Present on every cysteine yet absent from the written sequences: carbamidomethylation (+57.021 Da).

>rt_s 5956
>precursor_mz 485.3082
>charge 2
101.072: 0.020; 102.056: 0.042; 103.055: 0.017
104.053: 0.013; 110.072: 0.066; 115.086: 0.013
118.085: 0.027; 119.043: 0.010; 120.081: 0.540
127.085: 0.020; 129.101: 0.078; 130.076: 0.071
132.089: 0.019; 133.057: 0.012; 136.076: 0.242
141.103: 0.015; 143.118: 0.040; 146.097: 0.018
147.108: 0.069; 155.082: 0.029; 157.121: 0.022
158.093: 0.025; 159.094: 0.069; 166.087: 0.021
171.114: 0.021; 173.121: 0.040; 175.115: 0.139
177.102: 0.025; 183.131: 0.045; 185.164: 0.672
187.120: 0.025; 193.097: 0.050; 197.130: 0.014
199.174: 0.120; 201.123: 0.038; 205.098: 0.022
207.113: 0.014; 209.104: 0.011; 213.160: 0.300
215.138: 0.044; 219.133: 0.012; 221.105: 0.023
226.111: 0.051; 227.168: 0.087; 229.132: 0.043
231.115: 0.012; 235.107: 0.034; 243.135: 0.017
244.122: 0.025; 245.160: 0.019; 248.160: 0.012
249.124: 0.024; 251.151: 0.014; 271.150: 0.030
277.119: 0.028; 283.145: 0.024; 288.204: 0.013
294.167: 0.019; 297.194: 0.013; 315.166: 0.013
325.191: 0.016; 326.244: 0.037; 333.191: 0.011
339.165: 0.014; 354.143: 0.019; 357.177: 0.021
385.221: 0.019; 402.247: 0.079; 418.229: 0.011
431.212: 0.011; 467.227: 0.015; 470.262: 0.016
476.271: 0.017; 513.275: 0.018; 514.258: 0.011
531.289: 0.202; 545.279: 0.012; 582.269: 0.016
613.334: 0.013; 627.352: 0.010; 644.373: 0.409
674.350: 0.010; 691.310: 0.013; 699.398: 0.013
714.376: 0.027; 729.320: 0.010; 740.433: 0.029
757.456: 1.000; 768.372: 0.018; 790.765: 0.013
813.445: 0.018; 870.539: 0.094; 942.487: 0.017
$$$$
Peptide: VILLENLR - 99%
Modifications: none | Chemical formula: C44H80N12O12 | Calculated monoisotopic mass: 968.6019 Da | Mass error: -0.0 ppm | Share of listed intensity explained: 53% | Cleavages seen: 6 of 7 | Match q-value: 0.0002 | Precursor neutral mass: 968.602 Da | Peptide ends: one end was not made by the enzyme | Order not fixed by the main ion series: L7-R8
Fragment annotation: 288.204 -> y2; 402.247 -> y3; 531.289 -> y4; 644.373 -> y5; 757.456 -> y6; 870.539 -> y7; 213.160 -> b2; 326.244 -> b3; 158.093 -> y1-NH3; 385.221 -> y3-NH3; 513.275 -> y4-H2O; 514.258 -> y4-NH3; 627.352 -> y5-NH3; 740.433 -> y6-NH3; 185.164 -> a2; 215.138 -> internal-LE-CO; 243.135 -> internal-LE; 339.165 -> internal-LEN-H2O; 357.177 -> internal-LEN; 470.262 -> internal-LLEN; 102.056 -> E immonium

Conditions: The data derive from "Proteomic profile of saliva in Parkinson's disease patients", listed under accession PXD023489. The biological source of the sample is Homo sapiens. Saliva in urea buffer, reduced with TCEP, alkylated with IAA, SP3 bead cleanup, trypsin/Lys-C digestion; nanoAcquity BEH C18 nanoLC (160 min gradient) coupled to Q Exactive, data-dependent top-12, label-free. Recorded for this sample: material: saliva. Peptides were produced with trypsin as the protease. Measurements were performed with Q Exactive as the instrument.